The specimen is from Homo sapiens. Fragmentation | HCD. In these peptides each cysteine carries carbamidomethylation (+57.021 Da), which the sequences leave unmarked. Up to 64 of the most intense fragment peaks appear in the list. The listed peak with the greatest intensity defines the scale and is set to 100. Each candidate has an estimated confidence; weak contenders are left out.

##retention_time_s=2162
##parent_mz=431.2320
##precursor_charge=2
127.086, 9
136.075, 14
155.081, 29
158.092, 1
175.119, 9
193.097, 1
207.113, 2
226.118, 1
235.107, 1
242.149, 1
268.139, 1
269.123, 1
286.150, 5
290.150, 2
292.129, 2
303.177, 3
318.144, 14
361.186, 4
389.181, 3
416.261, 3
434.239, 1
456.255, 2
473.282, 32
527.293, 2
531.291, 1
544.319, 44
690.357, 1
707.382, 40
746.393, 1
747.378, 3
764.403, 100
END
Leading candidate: PGYAGLQR
Match probability: 99%
Alternative assignments: n/a
Modified residues: none; Molecular formula: C38H60N12O11; Precursor error: -1.2 ppm; Explained intensity: 97%; Backbone bonds with an ion: 7 of 7; Protein's organism: Homo sapiens; Measured neutral mass: 860.449 Da; Residues whose order the peaks leave open: none
Fragment assignments:
| m/z | ion |
|---|---|
| 175.119 | y1 |
| 303.177 | y2 |
| 416.261 | y3 |
| 473.282 | y4 |
| 544.319 | y5 |
| 707.382 | y6 |
| 764.403 | y7 |
| 155.081 | b2 |
| 318.144 | b3 |
| 389.181 | b4 |
| 158.092 | y1-NH3 |
| 286.150 | y2-NH3 |
| 456.255 | y4-NH3 |
| 527.293 | y5-NH3 |
| 690.357 | y6-NH3 |
| 747.378 | y7-NH3 |
| 127.086 | a2 |
| 290.150 | a3 |
| 361.186 | a4 |
| 207.113 | YA-CO internal |
| 235.107 | YA internal |
| 242.149 | LQ internal |
| 292.129 | GYA internal |
| 136.075 | Y immonium |